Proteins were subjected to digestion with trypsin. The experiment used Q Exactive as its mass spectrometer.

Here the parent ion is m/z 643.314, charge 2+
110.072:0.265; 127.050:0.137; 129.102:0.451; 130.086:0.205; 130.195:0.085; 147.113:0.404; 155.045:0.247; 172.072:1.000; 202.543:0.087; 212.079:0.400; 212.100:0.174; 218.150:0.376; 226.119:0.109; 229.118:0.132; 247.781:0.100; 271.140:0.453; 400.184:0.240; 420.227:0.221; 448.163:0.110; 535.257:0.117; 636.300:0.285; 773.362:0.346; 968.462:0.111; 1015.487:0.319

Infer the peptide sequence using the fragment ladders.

The precursor at m/z 643.314, charge 2+, has a neutral mass of 1284.613 Da.

Beginning at water plus a proton (19.018), read the y ions from the C-terminus:
y1 147.113: +128.095 = K
y2 218.150: +71.037 = A
y4 420.227: +202.077 = a gap consistent with A + M, or C + V, or D + S, or T + T
y5 535.257: +115.030 = tentatively D
y6 636.300: +101.043 = T
y7 773.362: +137.062 = H
y9 1015.487: +242.125 = a gap consistent with E + L/I, or K + N
Interval from the last y ion to the full peptide (MH+): 270.13 = a gap consistent with N + R

b series, read from the N-terminus, starting from a proton (1.007):
b2 172.072: +171.065 = a gap consistent with G + N
b3 271.140: +99.068 = V
b4 400.184: +129.044 = E

Joining the ladders at b 400.184 and y 773.362: 113.08 = L/I

Sequence with mass gaps: <gap 171.065>VELHT<gap 115.030><gap 202.077>AK. I and L are not distinguished.

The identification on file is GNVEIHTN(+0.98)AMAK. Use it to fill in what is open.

The gap of 171.065 is GN, calculated 171.064.
The gap of 115.030 is N(+0.98), calculated 115.027.
The gap of 202.077 is AM, calculated 202.078.
Total: 1284.613 Da calculated, 1284.613 Da from the precursor.

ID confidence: 0.99
Peak annotations: 147.113 y1, 218.150 y2, 420.227 y4, 535.257 y5, 636.300 y6, 773.362 y7, 1015.487 y9, 172.072 b2, 271.140 b3, 400.184 b4, 129.102 y1-18, 130.086 y1-17, 155.045 b2-17, 229.118 internal VE, 110.072 Imm-H